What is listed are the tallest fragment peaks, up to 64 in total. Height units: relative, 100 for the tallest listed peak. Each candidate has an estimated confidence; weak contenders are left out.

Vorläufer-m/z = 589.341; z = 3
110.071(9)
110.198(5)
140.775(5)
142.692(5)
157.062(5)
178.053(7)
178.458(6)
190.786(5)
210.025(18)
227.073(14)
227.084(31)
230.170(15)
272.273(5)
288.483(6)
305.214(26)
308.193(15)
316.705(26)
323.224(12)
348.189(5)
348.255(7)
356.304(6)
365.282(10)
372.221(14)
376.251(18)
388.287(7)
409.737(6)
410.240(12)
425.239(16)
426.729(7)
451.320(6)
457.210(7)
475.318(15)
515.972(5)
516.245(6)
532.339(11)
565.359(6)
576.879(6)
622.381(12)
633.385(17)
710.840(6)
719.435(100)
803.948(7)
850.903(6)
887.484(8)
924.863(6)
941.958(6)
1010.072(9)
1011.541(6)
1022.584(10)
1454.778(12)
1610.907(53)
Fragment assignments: y1 451.320, y2 565.359, y3 622.381, y4 719.435, b1 376.251, b2 475.318, b3 532.339, b4 633.385, b7-18 887.484, a1 348.255, tag ion 305.214
Leading candidate: [TMTpro]-AVGTQGSAAPGNK[TMTpro]
P(correct): 0.99
Calculated mass: 1764.9979 Da | Intensity explained: 35% | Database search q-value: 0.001 | Protein: Transmembrane protein 41B (Tmem41b, Q5FVN2) | Location: 24-36 | Taxon: Rattus norvegicus | Order not fixed by the main ion series: Q5-A9

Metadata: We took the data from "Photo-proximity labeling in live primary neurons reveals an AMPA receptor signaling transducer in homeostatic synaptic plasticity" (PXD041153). Derived from Rattus norvegicus. Recorded for this sample: material: primary neurons. The protease here was trypsin. Spectra from Orbitrap Exploris 480. Processing: isotope clusters collapsed and converted to charge 1; other peaks left as measured.